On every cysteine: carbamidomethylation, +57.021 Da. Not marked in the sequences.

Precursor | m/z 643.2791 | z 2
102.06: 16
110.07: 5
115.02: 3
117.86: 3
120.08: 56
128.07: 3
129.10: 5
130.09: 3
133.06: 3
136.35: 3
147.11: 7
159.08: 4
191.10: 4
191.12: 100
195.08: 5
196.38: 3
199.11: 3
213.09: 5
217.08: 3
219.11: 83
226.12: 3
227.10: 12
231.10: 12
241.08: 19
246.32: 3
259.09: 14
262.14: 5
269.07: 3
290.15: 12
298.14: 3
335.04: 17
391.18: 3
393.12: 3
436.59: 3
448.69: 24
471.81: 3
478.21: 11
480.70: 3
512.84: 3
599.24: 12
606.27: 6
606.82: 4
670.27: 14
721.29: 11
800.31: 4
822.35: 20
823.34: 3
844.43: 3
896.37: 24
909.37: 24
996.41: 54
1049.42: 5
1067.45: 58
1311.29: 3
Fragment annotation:
mz,ion
147.11,y1
262.14,y2
391.18,y3
478.21,y4
606.27,y5
721.29,y6
822.35,y7
909.37,y8
996.41,y9
1067.45,y10
219.11,b2
290.15,b3
129.10,y1-H2O
130.09,y1-NH3
1049.42,y10-H2O
599.24,y11-NH3++
191.12,a2
159.08,internal-AS
217.08,internal-TD
102.06,imm E
120.08,imm F
Candidate sequences:
1) AFASSTDQSEDK	99%
Modifications: none
Formula: C52H80N14O24
Share of listed intensity explained: 69%
Bonds covered: 10 of 11
Taxon: Homo sapiens
Measured neutral mass: 1284.544 Da

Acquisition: Organism(s): Homo sapiens. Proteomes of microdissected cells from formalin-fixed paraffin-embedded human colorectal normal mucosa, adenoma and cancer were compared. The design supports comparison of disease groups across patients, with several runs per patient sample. The sample: material: colorectal tissue, microdissected cells (FFPE); clinical group: normal mucosa. Fragmentation technique: HCD.